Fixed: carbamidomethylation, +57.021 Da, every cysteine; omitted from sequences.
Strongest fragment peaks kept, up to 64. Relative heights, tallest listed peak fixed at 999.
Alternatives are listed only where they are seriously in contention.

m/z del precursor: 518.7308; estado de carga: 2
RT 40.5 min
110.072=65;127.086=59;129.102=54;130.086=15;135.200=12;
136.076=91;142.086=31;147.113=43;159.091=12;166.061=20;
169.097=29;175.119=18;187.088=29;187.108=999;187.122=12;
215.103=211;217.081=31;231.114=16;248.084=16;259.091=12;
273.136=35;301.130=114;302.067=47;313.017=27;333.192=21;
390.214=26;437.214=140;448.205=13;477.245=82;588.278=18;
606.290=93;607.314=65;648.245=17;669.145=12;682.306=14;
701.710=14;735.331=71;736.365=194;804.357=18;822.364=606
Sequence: DVSEESGWK
Confidence: 99%
Alternatives: none
Calculated monoisotopic mass: 1035.4509 Da
Mass error: -3.7 ppm
Intensity explained: 68%
Observed mass: 1035.447 Da
Peak labels:
y1-H2O 129.102
y1-NH3 130.086
y1 147.113
immonium W 159.091
a2 187.108
b2 215.103
internal SE 217.081
internal EE 259.091
y2 333.192
y3 390.214
y4 477.245
y5-H2O 588.278
y5 606.290
y6 735.331
y7-H2O 804.357
y7 822.364

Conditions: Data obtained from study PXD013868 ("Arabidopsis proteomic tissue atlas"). Organism of origin: Arabidopsis thaliana. The sample: strain: Columbia-0; genotype: wild type. Protease used: trypsin. Mass spectrometer: Q Exactive HF. Fragmentation method: HCD.